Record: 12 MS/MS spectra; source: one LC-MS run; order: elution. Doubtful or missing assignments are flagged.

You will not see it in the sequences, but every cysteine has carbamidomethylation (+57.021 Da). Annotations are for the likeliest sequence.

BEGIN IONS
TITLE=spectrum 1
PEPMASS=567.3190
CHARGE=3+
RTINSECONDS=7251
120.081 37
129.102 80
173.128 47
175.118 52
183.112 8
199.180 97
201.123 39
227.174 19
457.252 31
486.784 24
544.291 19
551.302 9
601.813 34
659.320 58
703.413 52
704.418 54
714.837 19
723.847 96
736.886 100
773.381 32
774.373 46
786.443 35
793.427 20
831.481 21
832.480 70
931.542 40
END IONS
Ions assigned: 175.118: y1 +R | 786.443: y8 | 736.886: y15(2+) | 793.427: y16(2+) +L | 227.174: b2 +IL | 457.252: b9(2+) | 199.180: a2
Candidate peptides:
1) ILGDVADTKADAAIAVR selected as M+1 (prob. 0.80)

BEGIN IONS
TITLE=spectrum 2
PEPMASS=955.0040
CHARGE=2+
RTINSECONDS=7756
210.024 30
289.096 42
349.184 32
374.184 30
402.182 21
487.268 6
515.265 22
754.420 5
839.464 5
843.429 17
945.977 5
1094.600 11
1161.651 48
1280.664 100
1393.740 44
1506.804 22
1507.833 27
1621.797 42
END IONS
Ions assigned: 349.184: y3 +SSR | 1094.600: y9 | 1280.664: y11 +GE | 1393.740: y12 +L | 1506.804: y13 +L | 289.096: b3 +ACG | 402.182: b4 +I | 515.265: b5 +L | 374.184: a4 | 487.268: a5 | 945.977: precursor-17(2+)
Candidate peptides:
1) ACGILLGENKQYLVSSR selected as M+1 (prob. 0.90)
Matched intensity: 66%; Cleavages seen: 6 of 16; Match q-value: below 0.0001; Protein match: Chemotaxis protein methyltransferase Cher2 (cheR2, Q88ER1)

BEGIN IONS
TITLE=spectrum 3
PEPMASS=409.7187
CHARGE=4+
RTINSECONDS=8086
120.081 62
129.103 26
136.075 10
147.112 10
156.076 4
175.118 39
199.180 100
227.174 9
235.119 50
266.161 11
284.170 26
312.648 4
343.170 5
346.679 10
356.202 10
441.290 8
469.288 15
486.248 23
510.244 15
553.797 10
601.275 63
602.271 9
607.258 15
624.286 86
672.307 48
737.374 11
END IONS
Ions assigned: 147.112: y1 +K | 284.170: y2 +H | 486.248: y4 +AM | 601.275: y5 +D | 672.307: y6 +A | 343.170: y9(3+) +QNL | 227.174: b2 +II | 129.103: y1-18 | 266.161: y2-18 | 199.180: a2 | 235.119: int PH | 510.244: int PHFQ | 624.286: int PHFQN | 737.374: int PHFQNL | 120.081: imm. F
Candidate peptides:
1) IIPHFQNLADAMHK selected as M+1 (prob. 0.99)
Matched intensity: 80%; Cleavages seen: 7 of 13; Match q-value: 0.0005; Protein match: Dimethylglycine dehydrogenase subunit (dgcA, Q88R24)

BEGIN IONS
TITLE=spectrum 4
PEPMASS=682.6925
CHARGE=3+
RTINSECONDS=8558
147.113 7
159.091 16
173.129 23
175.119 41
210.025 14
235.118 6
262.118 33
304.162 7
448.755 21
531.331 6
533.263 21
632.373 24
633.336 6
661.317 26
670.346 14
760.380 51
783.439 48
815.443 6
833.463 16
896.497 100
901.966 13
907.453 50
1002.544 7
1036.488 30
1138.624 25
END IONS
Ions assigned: 147.113: y1 +K | 533.263: y5 | 661.317: y6 +Q | 760.380: y7 +V | 907.453: y8 +F | 1036.488: y9 +E | 896.497: b9 | 448.755: b9(2+) | 1138.624: b11 +IE | 783.439: b15-18(2+)
Candidate peptides:
1) LLDRGVAGNIEFVQADAEK selected as M+1 (prob. 0.90)
Matched intensity: 62%; Cleavages seen: 7 of 18; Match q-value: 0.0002; Protein match: Ubiquinone/menaquinone biosynthesis C-methyltransferase UbiE (ubiE, Q88D17)

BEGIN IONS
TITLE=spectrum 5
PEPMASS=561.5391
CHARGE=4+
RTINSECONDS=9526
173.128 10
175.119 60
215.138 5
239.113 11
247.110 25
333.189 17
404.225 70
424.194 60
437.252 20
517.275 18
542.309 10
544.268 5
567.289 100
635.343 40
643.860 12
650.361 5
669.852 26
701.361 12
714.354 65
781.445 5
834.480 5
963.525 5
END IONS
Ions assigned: 175.119: y1 +R | 333.189: y3 +TG | 404.225: y4 +A | 567.289: y5 +Y | 714.354: y6 +F | 542.309: b10(2+) | 635.343: b12(2+) +AD | 215.138: int TL
Candidate peptides:
1) ATLKDGRELVADCVFYATGR selected as M+1 (prob. 0.90)
Matched intensity: 63%; Cleavages seen: 7 of 19; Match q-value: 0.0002; Protein match: Glutathione reductase (gor, Q88GA5)

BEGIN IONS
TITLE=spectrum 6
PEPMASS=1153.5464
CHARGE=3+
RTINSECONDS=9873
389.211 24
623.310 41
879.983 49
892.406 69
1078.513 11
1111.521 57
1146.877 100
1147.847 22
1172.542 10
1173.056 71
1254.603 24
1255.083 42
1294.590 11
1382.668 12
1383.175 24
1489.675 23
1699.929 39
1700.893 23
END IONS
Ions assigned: 389.211: y3 +NQK | 623.310: y5 +AY | 892.406: y8 +GPD | 1078.513: y10 +SV | 1294.590: y12 +TD | 1255.083: y23(2+) | 1383.175: y25(2+) +KQ | 1111.521: b9 | 1146.877: precursor-18(3+)
Candidate peptides:
1) NLADFMKQYPQTTTTVEGHTDSVGPDAYNQK selected as M+2 (prob. 0.90)
Matched intensity: 58%; Cleavages seen: 8 of 30; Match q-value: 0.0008

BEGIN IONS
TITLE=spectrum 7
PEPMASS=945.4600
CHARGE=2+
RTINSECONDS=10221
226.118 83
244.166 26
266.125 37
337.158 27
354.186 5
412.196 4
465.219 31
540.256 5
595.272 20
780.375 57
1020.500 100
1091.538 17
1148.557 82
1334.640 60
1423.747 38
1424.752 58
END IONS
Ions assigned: 595.272: y5 | 1020.500: y9 | 1091.538: y10 +A | 1148.557: y11 +G | 1334.640: y12 +W | 780.375: y14(2+) +PQ | 226.118: int PQ | 412.196: int PQW | 540.256: int PQWGA
Candidate peptides:
1) LSEPQWGAPNTLGDFEK selected as M+1 (prob. 0.90)
Matched intensity: 66%; Cleavages seen: 6 of 16; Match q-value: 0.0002; Protein match: Exodeoxyribonuclease I (sbcB, Q88N51)

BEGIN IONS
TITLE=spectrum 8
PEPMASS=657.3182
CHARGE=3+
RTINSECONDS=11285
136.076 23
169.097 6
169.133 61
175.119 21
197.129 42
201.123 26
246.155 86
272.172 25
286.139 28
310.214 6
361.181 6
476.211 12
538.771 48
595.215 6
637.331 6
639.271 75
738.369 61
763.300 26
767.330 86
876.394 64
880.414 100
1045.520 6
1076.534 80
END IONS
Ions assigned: 175.119: y1 +R | 246.155: y2 +A | 361.181: y3 +D | 476.211: y4 +D | 639.271: y5 +Y | 767.330: y6 +Q | 880.414: y7 +L | 1076.534: y9 +PV | 538.771: y9(2+) | 169.097: int PA | 169.133: int PV-28 | 197.129: int PV | 310.214: int LPV | 136.076: imm. Y
Candidate peptides:
1) YGDQM(+15.99)PALPVLQYDDAR selected as M+2 (prob. 0.85)
Matched intensity: 72%; Cleavages seen: 8 of 16; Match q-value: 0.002; Protein match: Outer-membrane porin D (oprQ, Q88R66)

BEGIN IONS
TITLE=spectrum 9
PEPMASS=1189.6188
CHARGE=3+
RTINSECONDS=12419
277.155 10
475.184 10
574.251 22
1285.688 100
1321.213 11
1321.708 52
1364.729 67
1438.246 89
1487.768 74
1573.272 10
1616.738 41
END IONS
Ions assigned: 1321.708: y11 | 1285.688: y23(2+) | 1321.213: y24(2+) +A | 1364.729: y25(2+) +S | 1438.246: y26(2+) +F | 1487.768: y27(2+) +V | 475.184: b4-18 | 574.251: b5-18
Candidate peptides:
1) EFDTVVFSAPVNTVQGPVKTQFGYHLLEVTSR selected as M+1 (prob. 0.60)

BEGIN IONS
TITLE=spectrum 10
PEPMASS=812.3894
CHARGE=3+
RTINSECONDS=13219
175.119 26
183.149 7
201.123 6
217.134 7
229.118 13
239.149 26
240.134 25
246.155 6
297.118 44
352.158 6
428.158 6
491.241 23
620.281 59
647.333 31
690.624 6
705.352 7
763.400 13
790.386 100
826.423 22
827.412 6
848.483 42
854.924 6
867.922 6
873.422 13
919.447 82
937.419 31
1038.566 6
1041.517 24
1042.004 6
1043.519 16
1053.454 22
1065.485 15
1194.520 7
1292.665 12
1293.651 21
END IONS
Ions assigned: 175.119: y1 +R | 246.155: y2 +A | 491.241: y4 +NM | 620.281: y5 +E | 790.386: y7 +GI | 937.419: y8 +M(+15.99) | 1065.485: y9 +Q | 1194.520: y10 +E | 873.422: y8-64 | 239.149: b2-18 | 240.134: b2-17 | 201.123: int DL-28 | 229.118: int DL
Candidate peptides:
1) QKPITDLLEMAEQM(+15.99)GIENMAR selected as M+1 (prob. 0.65)
2) Q(+0.98)KPITDLLEMAEQM(+15.99)GIENMAR (prob. 0.25)
The 1 Da shift has two readings: isotope or deamidation.
Protein match: Transcription termination factor Rho (rho, Q88CG7)

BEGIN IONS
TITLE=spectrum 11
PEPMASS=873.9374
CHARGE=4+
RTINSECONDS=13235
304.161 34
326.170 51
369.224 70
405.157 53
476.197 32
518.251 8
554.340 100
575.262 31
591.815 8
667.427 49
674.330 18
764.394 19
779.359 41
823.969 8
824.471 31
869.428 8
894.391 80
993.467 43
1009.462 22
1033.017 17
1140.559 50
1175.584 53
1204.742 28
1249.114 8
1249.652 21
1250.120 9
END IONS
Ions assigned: 304.161: y2 +ER | 518.251: y4 +VD | 779.359: y6 +NF | 894.391: y7 +D | 993.467: y8 +V | 591.815: b10(2+) | 1175.584: b21(2+) | 1249.114: b22(2+) +F
Candidate peptides:
1) AKQFEHTNLIIELGQHGFSQAFVDNFVDER selected as M+3 (prob. 0.55)

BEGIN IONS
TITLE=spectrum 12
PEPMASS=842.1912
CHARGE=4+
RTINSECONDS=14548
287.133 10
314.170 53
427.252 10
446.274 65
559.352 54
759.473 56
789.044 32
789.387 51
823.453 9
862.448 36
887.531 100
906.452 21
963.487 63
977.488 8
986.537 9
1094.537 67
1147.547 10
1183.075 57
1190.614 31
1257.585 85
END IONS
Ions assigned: 446.274: y4 | 559.352: y5 +L | 759.473: y7 +SI | 887.531: y8 +Q | 1147.547: b20(2+) | 1183.075: b21(2+) +A | 789.044: b21(3+) | 977.488: b9-18 | 287.133: int QSA
Candidate peptides:
1) LSHEIEQSAQSIQQLERDSNAIQSILGTIR selected as M+1 (prob. 0.60)

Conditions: Sampled organism(s): Pseudomonas putida KT2440. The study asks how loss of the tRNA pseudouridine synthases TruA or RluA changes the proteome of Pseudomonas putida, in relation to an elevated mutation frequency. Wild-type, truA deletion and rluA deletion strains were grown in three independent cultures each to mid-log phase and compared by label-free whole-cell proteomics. Recorded for this sample: strain: PaW85 (KT2440 isogenic); material: whole cells; genotype: truA deletion; medium: M9 glucose + casamino acids; time: mid-log phase. Cleavage enzyme: trypsin. Which instrument? LTQ Orbitrap XL.